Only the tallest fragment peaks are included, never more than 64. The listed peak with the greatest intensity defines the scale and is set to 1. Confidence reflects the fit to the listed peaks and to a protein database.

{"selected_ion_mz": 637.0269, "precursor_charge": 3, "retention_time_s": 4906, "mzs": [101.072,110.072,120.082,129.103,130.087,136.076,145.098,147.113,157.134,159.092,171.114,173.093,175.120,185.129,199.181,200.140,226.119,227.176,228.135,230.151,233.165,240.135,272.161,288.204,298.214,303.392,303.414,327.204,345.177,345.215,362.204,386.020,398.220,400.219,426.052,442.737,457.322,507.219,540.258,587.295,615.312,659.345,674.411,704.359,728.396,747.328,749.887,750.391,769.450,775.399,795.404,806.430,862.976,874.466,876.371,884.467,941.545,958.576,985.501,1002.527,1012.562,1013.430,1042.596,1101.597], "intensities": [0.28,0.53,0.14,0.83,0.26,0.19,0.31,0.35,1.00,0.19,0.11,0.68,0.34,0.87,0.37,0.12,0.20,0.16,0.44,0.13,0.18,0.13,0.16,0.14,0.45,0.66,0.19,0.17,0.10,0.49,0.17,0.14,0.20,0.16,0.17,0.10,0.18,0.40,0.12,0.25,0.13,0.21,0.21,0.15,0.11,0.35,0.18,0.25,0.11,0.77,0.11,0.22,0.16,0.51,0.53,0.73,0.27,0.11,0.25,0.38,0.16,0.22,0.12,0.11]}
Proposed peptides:
- ALLIDKDQKPQWQPTK (0.99)
Modified residues: none
Elemental formula: C87H141N23O25
Error: +6.3 ppm
Protein match: 3-hydroxyisobutyryl-CoA hydrolase, mitochondrial (Hibch, Q86BP1)
Location: 347-362
Protein's organism: Drosophila melanogaster
Observed mass: 1908.059 Da
Annotated peaks:
* 147.113 = y1
* 345.215 = y3
* 884.467 = y7
* 442.737 = y7^2+
* 1012.562 = y8
* 749.887 = y12^2+
* 806.430 = y13^2+
* 862.976 = y14^2+
* 185.129 = b2
* 298.214 = b3
* 769.450 = b7
* 129.103 = y1-H2O
* 130.087 = y1-NH3
* 230.151 = y2-H2O
* 327.204 = y3-H2O
* 228.135 = y4-H2O^2+
* 157.134 = a2
* 540.258 = PQWQ internal
* 101.072 = immonium Q
* 159.092 = immonium W
* 750.391 = y12^2+ M+1
Probable second peptide in the scan: TAVQVANDLASGK (2+), giving b2 173.093, b3 272.161, y4 362.204, b4 400.219, y7 704.359, y8 775.399, y9 874.466, y10 1002.527, y11 1101.597

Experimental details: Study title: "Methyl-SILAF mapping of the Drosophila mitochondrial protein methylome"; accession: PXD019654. Organism: Drosophila melanogaster. The peptides result from digestion with trypsin. MS/MS fragmentation: HCD.